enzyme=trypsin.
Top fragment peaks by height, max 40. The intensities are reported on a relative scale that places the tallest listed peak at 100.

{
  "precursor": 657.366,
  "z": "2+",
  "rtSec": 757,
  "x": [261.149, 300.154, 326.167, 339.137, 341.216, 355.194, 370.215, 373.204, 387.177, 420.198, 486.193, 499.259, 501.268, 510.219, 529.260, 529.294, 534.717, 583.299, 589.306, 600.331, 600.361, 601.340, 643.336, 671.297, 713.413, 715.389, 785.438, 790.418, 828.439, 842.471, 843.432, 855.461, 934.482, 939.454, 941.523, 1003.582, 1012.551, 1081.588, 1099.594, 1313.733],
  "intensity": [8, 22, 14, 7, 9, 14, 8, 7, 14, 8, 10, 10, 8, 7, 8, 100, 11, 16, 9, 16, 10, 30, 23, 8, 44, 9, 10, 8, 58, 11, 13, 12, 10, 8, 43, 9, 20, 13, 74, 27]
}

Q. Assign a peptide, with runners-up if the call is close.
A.
1. TISALDLAPEVGK, very high, 99%

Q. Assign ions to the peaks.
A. y5 529.294, y11 1099.594, y8 828.439, y7 713.413, y9 941.523, internal-ALD 300.154, y10 1012.551, b6-H2O 583.299, y6 600.331, internal-PEV 326.167, b4-H2O 355.194, y11-H2O 1081.588, b8 785.438, b4 373.204

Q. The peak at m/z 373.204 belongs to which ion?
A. The peak at m/z 373.204 is the ion b4, which here means the first 4 residues (TISA), charge 1+.